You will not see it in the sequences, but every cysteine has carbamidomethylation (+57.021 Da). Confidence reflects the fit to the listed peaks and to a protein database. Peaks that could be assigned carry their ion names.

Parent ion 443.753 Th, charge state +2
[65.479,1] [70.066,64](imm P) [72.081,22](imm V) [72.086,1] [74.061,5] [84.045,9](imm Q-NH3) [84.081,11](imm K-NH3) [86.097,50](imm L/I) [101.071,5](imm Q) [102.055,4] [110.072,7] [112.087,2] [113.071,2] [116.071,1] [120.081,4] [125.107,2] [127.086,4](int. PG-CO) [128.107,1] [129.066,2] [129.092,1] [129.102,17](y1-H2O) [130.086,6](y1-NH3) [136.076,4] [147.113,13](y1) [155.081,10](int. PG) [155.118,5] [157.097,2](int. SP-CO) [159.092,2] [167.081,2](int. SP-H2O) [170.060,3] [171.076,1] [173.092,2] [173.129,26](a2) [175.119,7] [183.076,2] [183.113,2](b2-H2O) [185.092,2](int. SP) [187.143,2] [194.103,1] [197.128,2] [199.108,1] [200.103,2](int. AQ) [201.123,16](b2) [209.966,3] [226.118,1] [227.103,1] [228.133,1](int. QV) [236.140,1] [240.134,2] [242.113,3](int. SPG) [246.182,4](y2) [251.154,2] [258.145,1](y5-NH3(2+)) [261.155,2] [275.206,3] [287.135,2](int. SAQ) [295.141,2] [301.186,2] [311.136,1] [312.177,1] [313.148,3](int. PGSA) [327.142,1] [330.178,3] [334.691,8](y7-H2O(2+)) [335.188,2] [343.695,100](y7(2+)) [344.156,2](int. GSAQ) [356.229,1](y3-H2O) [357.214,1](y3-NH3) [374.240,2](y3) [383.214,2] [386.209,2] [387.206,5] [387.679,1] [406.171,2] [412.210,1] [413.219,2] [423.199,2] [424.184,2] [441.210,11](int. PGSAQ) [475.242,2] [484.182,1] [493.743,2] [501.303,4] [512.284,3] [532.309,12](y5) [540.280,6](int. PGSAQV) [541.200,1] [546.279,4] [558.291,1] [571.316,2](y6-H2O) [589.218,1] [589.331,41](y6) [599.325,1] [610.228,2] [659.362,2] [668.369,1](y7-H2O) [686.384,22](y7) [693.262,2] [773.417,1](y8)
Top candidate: LSPGSAQVK
Match confidence: 99%
Alternative assignments: nothing close
Chemical formula: C38H67N11O13 | Calculated monoisotopic mass: 885.4920 Da | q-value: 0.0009 | Cleavage: one end was not made by the enzyme | Order not fixed by the main ion series: S5-A6

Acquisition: This one is from Ursus arctos arctos. EDTA plasma denatured with deoxycholate, reduced, alkylated, 50K MWCO filtration, permeate trypsin digested, StageTip desalted; nanoLC (C18, 60 min gradient) Q Exactive HF, data-dependent top-20 HCD, positive mode. Peptides were produced with trypsin as the protease. The mass spectrometer used was Q Exactive HF, with HCD as the fragmentation method.